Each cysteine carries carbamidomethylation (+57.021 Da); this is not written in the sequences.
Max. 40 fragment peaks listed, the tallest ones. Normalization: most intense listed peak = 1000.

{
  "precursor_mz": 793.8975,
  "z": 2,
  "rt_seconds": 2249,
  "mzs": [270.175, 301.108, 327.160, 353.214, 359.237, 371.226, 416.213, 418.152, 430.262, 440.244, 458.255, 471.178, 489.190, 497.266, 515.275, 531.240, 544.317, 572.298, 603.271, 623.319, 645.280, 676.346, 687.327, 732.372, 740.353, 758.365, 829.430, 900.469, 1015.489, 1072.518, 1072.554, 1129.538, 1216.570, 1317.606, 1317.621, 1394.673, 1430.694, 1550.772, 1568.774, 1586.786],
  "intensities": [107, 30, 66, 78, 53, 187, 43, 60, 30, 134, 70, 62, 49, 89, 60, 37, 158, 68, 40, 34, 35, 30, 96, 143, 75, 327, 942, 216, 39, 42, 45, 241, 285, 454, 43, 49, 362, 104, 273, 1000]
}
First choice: GVLTSGGDAPGMNAAIR
Estimated confidence: near certain, 99%
Modifications: none | Monoisotopic mass: 1585.7882 Da | Backbone bonds with an ion: 11 of 16 | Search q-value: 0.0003 | Protein match: ATP-dependent 6-phosphofructokinase isozyme 1 (pfkA, P0A797) | Peptide ends: one end was not made by the enzyme | Order taken from the database: G1-V2, G11-M12, N13-A14, A15-R17
What each peak is: 359.237: y3; 544.317: y5; 732.372: y7; 829.430: y8; 900.469: y9; 1015.489: y10; 1072.518: y11; 1129.538: y12; 1216.570: y13; 1317.621: y14; 1430.694: y15; 270.175: b3; 371.226: b4; 458.255: b5; 515.275: b6; 572.298: b7; 687.327: b8; 758.365: b9; 353.214: b4-18; 440.244: b5-18; 497.266: b6-18; 740.353: b9-18; 1394.673: b16-18; 430.262: a5; 1586.786: p

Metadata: Enzymatic digestion was performed using trypsin.